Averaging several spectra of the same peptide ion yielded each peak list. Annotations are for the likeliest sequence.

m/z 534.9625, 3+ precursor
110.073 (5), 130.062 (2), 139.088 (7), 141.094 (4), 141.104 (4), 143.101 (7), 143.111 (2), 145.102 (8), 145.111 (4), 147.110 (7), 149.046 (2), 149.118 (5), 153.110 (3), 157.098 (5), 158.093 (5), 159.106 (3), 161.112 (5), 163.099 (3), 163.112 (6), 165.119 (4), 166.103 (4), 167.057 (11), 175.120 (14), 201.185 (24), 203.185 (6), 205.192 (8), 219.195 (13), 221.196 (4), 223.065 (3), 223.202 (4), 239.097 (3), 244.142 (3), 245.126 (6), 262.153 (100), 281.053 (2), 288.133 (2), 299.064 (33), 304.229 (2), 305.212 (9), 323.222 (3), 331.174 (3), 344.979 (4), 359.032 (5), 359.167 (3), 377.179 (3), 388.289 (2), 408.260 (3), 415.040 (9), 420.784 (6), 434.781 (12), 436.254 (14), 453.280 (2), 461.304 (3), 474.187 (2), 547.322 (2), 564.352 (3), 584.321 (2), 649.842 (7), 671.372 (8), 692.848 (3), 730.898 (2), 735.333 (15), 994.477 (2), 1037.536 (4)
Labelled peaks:
m/z 175.120: y1
m/z 262.153: y2
m/z 377.179: y3
m/z 735.333: y7
m/z 584.321: y8++
m/z 436.254: b1
m/z 434.781: b2++
m/z 671.372: b7++
m/z 158.093: y1-NH3
m/z 244.142: y2-H2O
m/z 245.126: y2-NH3
m/z 359.167: y3-H2O
m/z 408.260: a1
m/z 474.187: internal PSSSN[Deamidated]
m/z 305.212: cleaved tag
Peptide: [iTRAQ8plex]-MK[iTRAQ8plex]PSSSN[Deamidated]SR [secure]
Monoisotopic mass: 1601.8657 Da | Share of listed intensity explained: 43% | Species: Escherichia coli | Stretches of unproven order: P3-S6

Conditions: Sample origin: Escherichia coli. Fragmentation method: HCD.